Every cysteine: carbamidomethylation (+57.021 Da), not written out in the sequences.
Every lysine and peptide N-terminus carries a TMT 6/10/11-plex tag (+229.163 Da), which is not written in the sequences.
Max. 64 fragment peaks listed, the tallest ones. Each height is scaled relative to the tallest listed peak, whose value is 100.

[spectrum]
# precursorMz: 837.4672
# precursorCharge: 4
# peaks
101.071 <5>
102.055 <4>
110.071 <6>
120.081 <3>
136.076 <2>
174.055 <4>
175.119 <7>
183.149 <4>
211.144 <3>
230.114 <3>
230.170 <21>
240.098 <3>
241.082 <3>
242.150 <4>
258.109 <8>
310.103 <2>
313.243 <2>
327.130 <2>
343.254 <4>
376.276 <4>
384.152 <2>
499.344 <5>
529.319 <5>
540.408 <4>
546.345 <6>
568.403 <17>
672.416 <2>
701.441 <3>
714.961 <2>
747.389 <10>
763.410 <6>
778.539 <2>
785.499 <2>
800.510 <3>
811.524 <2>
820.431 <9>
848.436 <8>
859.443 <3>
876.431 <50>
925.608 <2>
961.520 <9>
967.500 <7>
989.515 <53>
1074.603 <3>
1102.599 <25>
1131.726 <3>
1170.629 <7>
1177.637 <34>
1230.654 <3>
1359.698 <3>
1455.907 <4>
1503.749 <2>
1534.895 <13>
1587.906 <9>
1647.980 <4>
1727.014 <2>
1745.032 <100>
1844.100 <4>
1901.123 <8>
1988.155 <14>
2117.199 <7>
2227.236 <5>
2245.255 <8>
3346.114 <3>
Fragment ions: y1 (175.119); y7 (763.410); y8 (820.431); y9 (967.500); y11 (1177.637); y12 (1534.895); y13 (1647.980); y14 (1745.032); y15 (1844.100); y16 (1901.123); y17 (1988.155); y18 (2117.199); y19 (2245.255); b1 (343.254); b3 (529.319); b4 (747.389); b5 (876.431); b6 (989.515); b7 (1102.599); b8 (1230.654); b9 (1359.698); b11 (1503.749); y14-18 (1727.014); y19-18 (2227.236); a5 (848.436); a6 (961.520); a7 (1074.603); PL-28 internal (183.149); PL internal (211.144); QE-28 internal (230.114); QE-18 internal (240.098); IQ internal (242.150); QE internal (258.109); PLK internal (568.403); PLKPL internal (778.539); PLKPLF internal (925.608); imm Q (101.071); imm E (102.055); imm F (120.081); imm Y (136.076); intact tag (230.170)
Candidates, best first: {"IGEW[+31.9898]ELIQESGVPLKPLFGPGYTGIR": "high, 90%"}
Elemental formula: C150[13C]8H246N34[15N]2O43; Cleavages seen: 18 of 25; From protein: Ubiquitin carboxyl-terminal hydrolase 5 (USP5, P45974); Position in protein: 304-329; Species: Homo sapiens

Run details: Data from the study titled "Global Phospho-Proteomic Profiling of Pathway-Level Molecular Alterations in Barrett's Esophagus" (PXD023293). Species of origin: Homo sapiens. Conditions of this sample: material: esophageal biopsy; multiplexed: Barrett's esophagus, paired adjacent normal and non-Barrett's control biopsies. The proteins were cleaved with trypsin. Acquisition was done on Q Exactive HF-X. Note that fragments of known charge are reported as if singly charged.